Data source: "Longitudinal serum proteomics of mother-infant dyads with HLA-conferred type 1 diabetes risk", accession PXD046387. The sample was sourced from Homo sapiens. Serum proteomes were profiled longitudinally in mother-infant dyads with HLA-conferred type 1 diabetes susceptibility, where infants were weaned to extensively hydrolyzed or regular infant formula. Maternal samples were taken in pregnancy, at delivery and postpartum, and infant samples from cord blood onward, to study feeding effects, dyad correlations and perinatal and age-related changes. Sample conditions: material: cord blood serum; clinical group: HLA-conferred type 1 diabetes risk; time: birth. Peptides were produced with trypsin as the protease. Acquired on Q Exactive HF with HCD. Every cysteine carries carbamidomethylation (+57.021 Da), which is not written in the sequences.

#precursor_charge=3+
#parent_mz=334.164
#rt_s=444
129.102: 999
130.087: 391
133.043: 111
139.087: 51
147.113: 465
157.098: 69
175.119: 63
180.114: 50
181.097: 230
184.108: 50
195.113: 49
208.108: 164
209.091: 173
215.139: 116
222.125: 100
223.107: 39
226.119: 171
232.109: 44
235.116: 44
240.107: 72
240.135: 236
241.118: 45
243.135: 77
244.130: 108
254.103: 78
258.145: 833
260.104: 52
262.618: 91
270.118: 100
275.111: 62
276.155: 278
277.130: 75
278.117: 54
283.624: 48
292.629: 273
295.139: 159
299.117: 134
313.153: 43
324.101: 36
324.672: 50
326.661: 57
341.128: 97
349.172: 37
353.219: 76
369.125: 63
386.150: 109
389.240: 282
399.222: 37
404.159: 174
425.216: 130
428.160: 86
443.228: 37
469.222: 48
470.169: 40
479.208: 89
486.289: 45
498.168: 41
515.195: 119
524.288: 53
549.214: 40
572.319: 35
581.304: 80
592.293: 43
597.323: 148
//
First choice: DKCE[Dehydrated]PLEK
Confidence in the match: toss-up, 60%
Runners-up: D[Dehydrated]KCEPLEK, long shot, 30%
Precursor neutral mass: 999.470 Da
Peaks accounted for (first sequence):
  147.113 y1
  276.155 y2
  389.240 y3
  486.289 y4
  597.323 y5
  443.228 y7(2+)
  244.130 b2
  404.159 b3
  515.195 b4
  129.102 y1-H2O
  130.087 y1-NH3
  258.145 y2-H2O
  226.119 b2-H2O
  386.150 b3-H2O
  498.168 b4-NH3
  369.125 internal CE[Dehydrated]P
  133.043 immonium C(cam)